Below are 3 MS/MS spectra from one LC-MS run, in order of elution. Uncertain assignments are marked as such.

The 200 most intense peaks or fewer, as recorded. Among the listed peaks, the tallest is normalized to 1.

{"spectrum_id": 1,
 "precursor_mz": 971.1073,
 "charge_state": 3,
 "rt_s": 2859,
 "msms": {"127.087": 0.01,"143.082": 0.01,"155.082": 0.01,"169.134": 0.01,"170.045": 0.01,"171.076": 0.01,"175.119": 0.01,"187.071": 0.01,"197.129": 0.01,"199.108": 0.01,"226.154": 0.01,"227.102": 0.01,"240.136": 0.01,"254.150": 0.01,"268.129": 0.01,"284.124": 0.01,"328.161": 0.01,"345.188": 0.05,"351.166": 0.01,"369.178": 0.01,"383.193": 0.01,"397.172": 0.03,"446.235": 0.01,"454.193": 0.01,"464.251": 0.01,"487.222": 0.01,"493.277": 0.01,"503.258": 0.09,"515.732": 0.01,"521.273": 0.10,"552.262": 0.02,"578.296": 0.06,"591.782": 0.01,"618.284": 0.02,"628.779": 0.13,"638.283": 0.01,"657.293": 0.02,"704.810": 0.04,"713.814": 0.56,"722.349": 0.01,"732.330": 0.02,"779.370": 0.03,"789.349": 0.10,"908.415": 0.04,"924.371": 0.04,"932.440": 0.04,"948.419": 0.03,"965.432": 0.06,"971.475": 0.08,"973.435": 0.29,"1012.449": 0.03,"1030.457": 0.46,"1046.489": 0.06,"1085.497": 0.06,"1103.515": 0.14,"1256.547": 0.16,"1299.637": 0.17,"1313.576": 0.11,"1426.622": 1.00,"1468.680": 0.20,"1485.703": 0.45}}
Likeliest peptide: GPP(+15.99)GPVGP(+15.99)PGSNGPVGEP(+15.99)GPEGP(+15.99)AGNDGTP(+15.99)GR
Estimated probability: 0.35
Lower-ranked matches: GP(+15.99)PGPVGPP(+15.99)GSNGPVGEP(+15.99)GPEGP(+15.99)AGNDGTP(+15.99)GR (0.35)
Too few site-determining ions to place the modification firmly.
Precursor neutral mass: 2910.300 Da
Fragment ions under the best match:
127.087,a2
143.082,P(+15.99)G-CO internal
155.082,b2
169.134,PV-CO internal
171.076,P(+15.99)G internal
175.119,y1
187.071,GE internal
197.129,PV internal
199.108,PE-CO internal
227.102,PE internal
240.136,a3
254.150,GPV internal
268.129,b3
284.124,GPE internal
328.161,y3-NH3
345.188,y3
383.193,PVGE internal
397.172,EP(+15.99)GP internal
446.235,y4
454.193,P(+15.99)GPEG internal
464.251,PP(+15.99)GPV internal
487.222,y10^2
493.277,a6
503.258,y5
515.732,y11^2
521.273,b6
578.296,b7
618.284,y6
628.779,y13^2
657.293,y14^2
704.810,y15-H2O^2
713.814,y15^2
732.330,y7
789.349,y8
932.440,b11
965.432,precursor-NH3^3
973.435,y10
1012.449,y11-H2O
1030.457,y11
1046.489,b12
1085.497,b13-H2O
1103.515,b13
1256.547,y13
1299.637,b15
1313.576,y14
1426.622,y15
1468.680,b17-NH3
1485.703,b17

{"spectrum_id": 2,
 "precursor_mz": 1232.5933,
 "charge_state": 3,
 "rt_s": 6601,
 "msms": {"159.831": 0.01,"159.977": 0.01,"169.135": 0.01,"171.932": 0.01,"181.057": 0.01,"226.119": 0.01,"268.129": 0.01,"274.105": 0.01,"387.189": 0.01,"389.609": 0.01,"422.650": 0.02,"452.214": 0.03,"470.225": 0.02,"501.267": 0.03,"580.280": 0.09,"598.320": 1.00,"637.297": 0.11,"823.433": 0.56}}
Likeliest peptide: TGDAGPVGP(+15.99)P(+15.99)GPP(+15.99)GPPGPPGPPSAGFDFSFLPQPPQEK
Estimated probability: 0.10
Lower-ranked matches: TGDAGPVGP(+15.99)P(+15.99)GPPGPP(+15.99)GPPGPPSAGFDFSFLPQPPQEK (0.10); TGDAGPVGP(+15.99)P(+15.99)GPPGPPGPP(+15.99)GPPSAGFDFSFLPQPPQEK (0.10)
Too few site-determining ions to place the modification firmly.
Precursor neutral mass: 3694.758 Da
Fragment ions under the best match:
226.119,PQ internal
268.129,P(+15.99)GP internal
274.105,b3
387.189,y3-NH3
452.214,PPQE internal
501.267,y4
580.280,b7-H2O
598.320,y5
637.297,b8-H2O
823.433,y7

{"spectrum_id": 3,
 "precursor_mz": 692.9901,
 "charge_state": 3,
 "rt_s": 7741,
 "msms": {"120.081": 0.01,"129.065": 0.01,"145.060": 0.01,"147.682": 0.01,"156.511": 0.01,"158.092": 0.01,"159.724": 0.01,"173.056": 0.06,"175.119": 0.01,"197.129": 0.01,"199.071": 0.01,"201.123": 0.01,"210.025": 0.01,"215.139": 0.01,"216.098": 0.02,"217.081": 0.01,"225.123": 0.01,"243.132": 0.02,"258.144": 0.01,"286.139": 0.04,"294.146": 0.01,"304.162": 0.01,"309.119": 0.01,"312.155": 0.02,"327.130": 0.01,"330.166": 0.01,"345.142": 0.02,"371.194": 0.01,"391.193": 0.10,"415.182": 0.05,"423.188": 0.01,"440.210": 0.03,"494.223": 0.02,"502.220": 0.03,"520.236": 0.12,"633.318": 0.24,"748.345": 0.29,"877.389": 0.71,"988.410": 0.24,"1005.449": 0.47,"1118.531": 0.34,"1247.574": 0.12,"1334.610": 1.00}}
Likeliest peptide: (+43.01)-ELESQISELQEDLESER
Estimated probability: 0.85
Theoretical neutral mass: 2075.9495 Da
Mass error: -0.5 ppm
Source protein: Myosin-9 (MYH9, P35579)
Precursor neutral mass: 2075.948 Da
Fragment ions:
145.060,a1
158.092,y1-NH3
173.056,b1
175.119,y1
199.071,ES-H2O internal
201.123,IS internal
215.139,LE-CO internal
216.098,SQ internal
217.081,ES internal
225.123,LE-H2O internal
243.132,LE internal
258.144,a2
286.139,b2
304.162,y2
312.155,LES-H2O internal
327.130,ESQ-H2O internal
330.166,LES internal
345.142,ESQ internal
371.194,ELQ internal
391.193,y3
415.182,b3
494.223,y8-H2O^2
520.236,y4
633.318,y5
748.345,y6
877.389,y7
1005.449,y8
1118.531,y9
1247.574,y10
1334.610,y11

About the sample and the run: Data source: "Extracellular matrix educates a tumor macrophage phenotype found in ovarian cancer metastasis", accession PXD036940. The sample material stems from Homo sapiens. Conditions of this sample: clinical group: ovarian cancer metastasis; extract: ECM enrichment, urea solubilization, trypsin digest. The digestion used trypsin. For these measurements the instrument was Q Exactive.